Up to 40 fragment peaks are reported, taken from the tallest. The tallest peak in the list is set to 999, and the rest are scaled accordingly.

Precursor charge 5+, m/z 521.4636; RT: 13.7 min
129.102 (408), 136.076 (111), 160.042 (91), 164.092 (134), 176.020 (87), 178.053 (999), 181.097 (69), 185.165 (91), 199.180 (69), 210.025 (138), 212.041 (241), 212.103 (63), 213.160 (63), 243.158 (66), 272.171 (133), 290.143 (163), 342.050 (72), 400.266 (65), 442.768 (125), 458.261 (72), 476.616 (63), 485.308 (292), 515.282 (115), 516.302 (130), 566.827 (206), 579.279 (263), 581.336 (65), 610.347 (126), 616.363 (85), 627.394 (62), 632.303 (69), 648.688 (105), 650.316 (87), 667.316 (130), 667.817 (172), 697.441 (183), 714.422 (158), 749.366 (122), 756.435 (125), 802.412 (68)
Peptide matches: {"NPSNSC[Carbamidomethyl]DSGEKPVVTFKENIKPR": 0.99}
Mods: carbamidomethylation on C6 | Chemical formula: C110H179N33O38S | Calculated mass: 2602.2809 Da | Precursor error: +0.3 ppm | Bonds covered: 13 of 22 | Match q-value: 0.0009 | Precursor neutral mass: 2602.282 Da
Assigned peaks:
129.102 408 ?
136.076 111 ?
160.042 91 ?
164.092 134 ?
176.020 87 ?
178.053 999 ?
181.097 69 ?
185.165 91 ?
199.180 69 ?
210.025 138 ?
212.041 241 ?
212.103 63 b2
213.160 63 ?
243.158 66 ?
272.171 133 y2
290.143 163 ?
342.050 72 ?
400.266 65 y3
442.768 125 y7²⁺
458.261 72 ?
476.616 63 y12³⁺
485.308 292 ?
515.282 115 ?
516.302 130 y8²⁺
566.827 206 y9²⁺
579.279 263 ?
581.336 65 y15³⁺
610.347 126 y16³⁺
616.363 85 y10²⁺
627.394 62 y5
632.303 69 ?
648.688 105 y17³⁺
650.316 87 ?
667.316 130 ?
667.817 172 ?
697.441 183 ?
714.422 158 y12²⁺
749.366 122 ?
756.435 125 y6
802.412 68 ?

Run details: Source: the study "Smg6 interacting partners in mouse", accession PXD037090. Taxonomy: Mus musculus. Sample details: material: testis lysate; treatment: immunoprecipitation with anti-SMG7. Proteolysis was carried out with trypsin. Instrument: LTQ Orbitrap Elite, HCD.